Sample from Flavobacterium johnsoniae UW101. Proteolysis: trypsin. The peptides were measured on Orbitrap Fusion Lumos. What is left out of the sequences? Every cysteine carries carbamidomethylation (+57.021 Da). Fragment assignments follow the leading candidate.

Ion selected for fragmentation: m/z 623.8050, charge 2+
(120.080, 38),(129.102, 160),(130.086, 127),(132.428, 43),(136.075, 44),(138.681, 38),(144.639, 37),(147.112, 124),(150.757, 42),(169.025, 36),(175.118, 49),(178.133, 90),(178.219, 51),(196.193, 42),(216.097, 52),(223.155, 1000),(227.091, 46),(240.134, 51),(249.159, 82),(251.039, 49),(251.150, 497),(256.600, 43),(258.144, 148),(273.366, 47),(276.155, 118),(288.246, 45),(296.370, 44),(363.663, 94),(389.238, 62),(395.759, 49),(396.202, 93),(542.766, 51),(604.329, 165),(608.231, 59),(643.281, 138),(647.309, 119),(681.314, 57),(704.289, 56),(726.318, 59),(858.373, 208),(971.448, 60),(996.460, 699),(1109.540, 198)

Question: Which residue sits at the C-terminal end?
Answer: Lysine (K)

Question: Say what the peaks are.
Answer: y1 (147.112); y2 (276.155); y3 (389.238); y5 (604.329); y8 (996.460); y9 (1109.540); b2 (251.150); b5 (643.281); b7 (858.373); b8 (971.448); y1-H2O (129.102); y1-NH3 (130.086); y2-H2O (258.144); b3-H2O (396.202); b6-H2O (726.318); b6-H2O++ (363.663); a2 (223.155); TN internal (216.097); imm Y (136.075)

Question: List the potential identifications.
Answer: HIYNDTNIEK
Confidence: 0.99

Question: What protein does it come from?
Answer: UspA domain protein (Fjoh_1627, A5FJF6), residues 216 to 225.

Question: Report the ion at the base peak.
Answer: Identity of m/z 223.155: a2 - the first 2 residues (HI), charge 1+, minus CO.

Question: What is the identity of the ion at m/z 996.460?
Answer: The peak at m/z 996.460 belongs to y8, i.e. the last 8 residues (YNDTNIEK), charge 1+.